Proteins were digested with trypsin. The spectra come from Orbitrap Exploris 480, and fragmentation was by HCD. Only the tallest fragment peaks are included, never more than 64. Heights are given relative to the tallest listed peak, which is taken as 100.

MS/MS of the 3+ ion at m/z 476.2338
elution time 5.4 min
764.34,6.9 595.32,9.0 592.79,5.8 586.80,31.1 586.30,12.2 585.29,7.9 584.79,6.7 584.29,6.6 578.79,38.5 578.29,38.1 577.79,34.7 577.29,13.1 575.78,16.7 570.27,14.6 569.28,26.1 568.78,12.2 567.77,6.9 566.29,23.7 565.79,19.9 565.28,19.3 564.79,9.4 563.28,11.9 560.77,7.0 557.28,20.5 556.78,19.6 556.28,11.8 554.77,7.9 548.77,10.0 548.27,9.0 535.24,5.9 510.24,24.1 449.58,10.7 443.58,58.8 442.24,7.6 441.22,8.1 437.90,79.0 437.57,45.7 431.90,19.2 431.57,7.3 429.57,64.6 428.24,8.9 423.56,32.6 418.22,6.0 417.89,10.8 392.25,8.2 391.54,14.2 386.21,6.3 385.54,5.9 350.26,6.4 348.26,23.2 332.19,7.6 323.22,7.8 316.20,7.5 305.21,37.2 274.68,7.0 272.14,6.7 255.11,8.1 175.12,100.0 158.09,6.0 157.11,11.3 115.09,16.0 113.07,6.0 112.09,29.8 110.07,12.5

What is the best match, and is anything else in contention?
{"[+304.2071]-SRT[+79.9663]HDRDR": "fairly confident, 90%"}

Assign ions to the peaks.
mz,ion
110.07,imm H
112.09,imm R-NH3
157.11,y(1)-H2O
158.09,y(1)-NH3
175.12,y(1)
272.14,y(2)-H2O
274.68,b(2)++
305.21,tag ion
316.20,b(3)-H3PO4++
392.25,b(1)
428.24,y(3)-H2O
442.24,b(5)-H3PO4++
443.58,parent-H3PO4+++
560.77,b(6)-NH3++
569.28,b(6)++
577.79,b(7)-H3PO4++

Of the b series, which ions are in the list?
b1, b2 and b6.